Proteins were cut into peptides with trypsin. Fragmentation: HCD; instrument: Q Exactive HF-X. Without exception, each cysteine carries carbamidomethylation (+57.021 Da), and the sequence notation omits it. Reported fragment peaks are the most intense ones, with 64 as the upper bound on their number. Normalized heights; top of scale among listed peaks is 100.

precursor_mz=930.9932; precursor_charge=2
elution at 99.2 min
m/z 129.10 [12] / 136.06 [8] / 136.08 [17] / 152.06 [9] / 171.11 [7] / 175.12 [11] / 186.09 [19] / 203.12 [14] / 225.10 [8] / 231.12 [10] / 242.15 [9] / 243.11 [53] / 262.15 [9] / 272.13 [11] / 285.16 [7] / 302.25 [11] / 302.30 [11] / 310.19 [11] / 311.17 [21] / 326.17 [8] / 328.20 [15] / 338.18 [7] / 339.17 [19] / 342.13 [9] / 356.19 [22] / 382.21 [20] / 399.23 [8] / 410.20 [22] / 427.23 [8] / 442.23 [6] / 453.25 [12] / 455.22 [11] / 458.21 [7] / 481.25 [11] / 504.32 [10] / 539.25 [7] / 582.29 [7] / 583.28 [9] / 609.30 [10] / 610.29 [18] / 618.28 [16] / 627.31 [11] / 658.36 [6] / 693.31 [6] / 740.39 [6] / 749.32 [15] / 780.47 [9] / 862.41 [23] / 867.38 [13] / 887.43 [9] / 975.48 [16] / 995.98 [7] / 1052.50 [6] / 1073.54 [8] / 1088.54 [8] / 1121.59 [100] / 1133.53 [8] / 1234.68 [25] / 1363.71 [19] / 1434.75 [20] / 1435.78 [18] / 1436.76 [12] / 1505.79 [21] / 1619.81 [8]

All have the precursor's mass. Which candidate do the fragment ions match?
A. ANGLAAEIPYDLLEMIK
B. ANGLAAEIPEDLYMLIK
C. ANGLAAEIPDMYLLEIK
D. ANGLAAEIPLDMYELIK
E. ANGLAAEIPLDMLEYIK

B: ANGLAAEIPEDLYMLIK.

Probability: 0.98
Labelled peaks: 129.10 = y1-H2O, 136.08 = imm Y, 171.11 = internal GL, 186.09 = b2, 225.10 = b3-H2O, 242.15 = internal GLA, 243.11 = b3, 272.13 = internal AAE, 285.16 = internal NGL, 328.20 = a4, 338.18 = b4-H2O, 339.17 = b4-NH3, 342.13 = internal PED, 356.19 = b4, 399.23 = a5, 410.20 = b5-NH3, 427.23 = b5, 455.22 = internal IPED, 481.25 = b6-NH3, 504.32 = y4, 609.30 = b7-H2O, 610.29 = b7-NH3, 618.28 = internal PEDLY, 627.31 = b7, 740.39 = b8, 749.32 = internal PEDLYM, 780.47 = y6, 1121.59 = y9, 1234.68 = y10, 1363.71 = y11, 1434.75 = y12, 1505.79 = y13